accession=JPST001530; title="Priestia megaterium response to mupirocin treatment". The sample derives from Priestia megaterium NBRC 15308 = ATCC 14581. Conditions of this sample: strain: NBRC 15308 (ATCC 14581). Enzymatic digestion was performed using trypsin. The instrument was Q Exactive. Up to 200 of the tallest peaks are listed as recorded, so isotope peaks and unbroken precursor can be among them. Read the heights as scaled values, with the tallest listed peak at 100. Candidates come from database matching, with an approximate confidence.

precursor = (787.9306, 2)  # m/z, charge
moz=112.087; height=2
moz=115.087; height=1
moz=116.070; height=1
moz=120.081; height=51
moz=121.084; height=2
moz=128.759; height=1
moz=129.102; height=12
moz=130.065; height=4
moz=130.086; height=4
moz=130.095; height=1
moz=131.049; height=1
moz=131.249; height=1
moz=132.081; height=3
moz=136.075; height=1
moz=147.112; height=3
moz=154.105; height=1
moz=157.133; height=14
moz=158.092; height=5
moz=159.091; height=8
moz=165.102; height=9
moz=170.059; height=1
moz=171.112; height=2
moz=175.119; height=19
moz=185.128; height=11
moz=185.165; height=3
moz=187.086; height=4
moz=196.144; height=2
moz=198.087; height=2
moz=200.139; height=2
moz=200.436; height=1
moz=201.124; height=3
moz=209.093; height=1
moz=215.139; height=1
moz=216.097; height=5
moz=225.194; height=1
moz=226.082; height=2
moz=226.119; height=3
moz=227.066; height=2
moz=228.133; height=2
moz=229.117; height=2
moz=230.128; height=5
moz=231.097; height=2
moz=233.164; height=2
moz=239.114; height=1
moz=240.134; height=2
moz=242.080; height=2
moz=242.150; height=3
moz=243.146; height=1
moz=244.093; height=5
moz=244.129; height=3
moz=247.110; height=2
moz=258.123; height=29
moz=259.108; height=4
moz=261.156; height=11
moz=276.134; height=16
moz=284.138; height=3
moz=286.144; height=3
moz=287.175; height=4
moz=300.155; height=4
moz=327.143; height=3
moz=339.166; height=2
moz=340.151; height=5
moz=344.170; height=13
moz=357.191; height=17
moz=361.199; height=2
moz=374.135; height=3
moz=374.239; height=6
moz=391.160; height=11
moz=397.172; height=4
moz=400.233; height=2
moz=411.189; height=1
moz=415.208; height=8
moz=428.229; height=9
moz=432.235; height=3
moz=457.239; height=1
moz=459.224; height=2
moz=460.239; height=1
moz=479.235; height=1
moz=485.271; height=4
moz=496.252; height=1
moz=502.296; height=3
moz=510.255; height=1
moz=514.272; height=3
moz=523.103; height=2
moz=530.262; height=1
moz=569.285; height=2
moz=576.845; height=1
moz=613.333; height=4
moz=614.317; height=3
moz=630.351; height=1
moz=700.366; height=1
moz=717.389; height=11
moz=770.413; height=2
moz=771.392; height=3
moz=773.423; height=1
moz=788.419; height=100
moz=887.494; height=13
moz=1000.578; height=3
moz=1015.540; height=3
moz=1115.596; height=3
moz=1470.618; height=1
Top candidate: ALFQDLGLSQQLNK
Estimated probability: 0.99
Alternative assignments: none
Modified residues: none; Calculated mass: 1573.8464 Da; Intensity explained: 31%; Cleavages seen: 10 of 13; Neutral mass: 1573.847 Da; Stretches of unproven order: A1-L2, F3-Q4, G7-L8
Labelled peaks:
120.081,F immonium
121.084,F immonium 13C
129.102,y1-H2O
130.086,y1-NH3
147.112,y1
157.133,a2
185.128,b2
243.146,y2-H2O
244.129,y2-NH3
261.156,y2
374.239,y3
391.160,internal FQD
457.239,internal LSQQ
485.271,y4-NH3
502.296,y4
613.333,y5-NH3
630.351,y5
700.366,y6-NH3
717.389,y6
887.494,y8
1000.578,y9
1115.596,y10